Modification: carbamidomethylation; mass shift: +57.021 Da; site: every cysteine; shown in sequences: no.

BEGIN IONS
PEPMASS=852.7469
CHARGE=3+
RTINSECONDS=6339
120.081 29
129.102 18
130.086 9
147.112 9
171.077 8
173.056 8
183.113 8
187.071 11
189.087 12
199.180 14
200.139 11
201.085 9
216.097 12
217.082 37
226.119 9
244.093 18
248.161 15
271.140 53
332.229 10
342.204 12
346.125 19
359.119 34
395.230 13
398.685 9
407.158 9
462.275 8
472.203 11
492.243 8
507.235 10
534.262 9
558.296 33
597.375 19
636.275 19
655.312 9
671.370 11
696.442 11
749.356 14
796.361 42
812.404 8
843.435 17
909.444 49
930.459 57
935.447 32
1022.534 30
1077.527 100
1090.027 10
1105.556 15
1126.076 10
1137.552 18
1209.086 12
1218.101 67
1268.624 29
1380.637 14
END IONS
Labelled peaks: y1 +K 147.11, y2 +T 248.16, y3 +F 395.23, y4 +Y 558.30, y5 +L 671.37, y7 +GD 843.44, y8 +S 930.46, y9 +F 1077.53, b2 +SE 217.08, b7 796.36, b7++ 398.69, b8 +L 909.44, b9 +L 1022.53, b10 +D 1137.55, b13 +AGD 1380.64, y1-H2O 129.10, y1-NH3 130.09, y4-NH3++ 271.14, a2 189.09, int(GD) 173.06, int(DA) 187.07, int(TN) 216.10, int(DAG) 244.09, int(LLD) 342.20, int(DAGD) 359.12, int(FSGD) 407.16, imm(F) 120.08
Suggested sequence: SETNHNILLDAGDVFSGDLYFTK - 99%
Mods: none; Calculated mass: 2555.2180 Da; Intensity explained: 63%; Bonds covered: 14 of 22; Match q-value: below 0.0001; Species: Bacillus subtilis; Precursor neutral mass: 2555.219 Da; Stretches of unproven order: S1-E2, T3-I7, A11-D13, G17-D18

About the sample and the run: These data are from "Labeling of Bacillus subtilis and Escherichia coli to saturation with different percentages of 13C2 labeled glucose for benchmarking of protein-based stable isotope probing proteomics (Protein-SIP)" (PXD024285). Species listed for the study: Escherichia coli and Bacillus subtilis subsp. subtilis 6051-HGW. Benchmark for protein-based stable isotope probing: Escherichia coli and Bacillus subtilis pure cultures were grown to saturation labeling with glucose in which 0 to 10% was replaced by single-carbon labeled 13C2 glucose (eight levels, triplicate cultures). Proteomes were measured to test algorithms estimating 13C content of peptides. Recorded for this sample: strain: ATCC 6051; material: cells; medium: Bacillus minimal medium with glucose; treatment: glucose-2-13C labeling; dose: 0% 13C2 glucose (natural abundance). Protease for the digest: trypsin. Setup: Q Exactive Plus, HCD.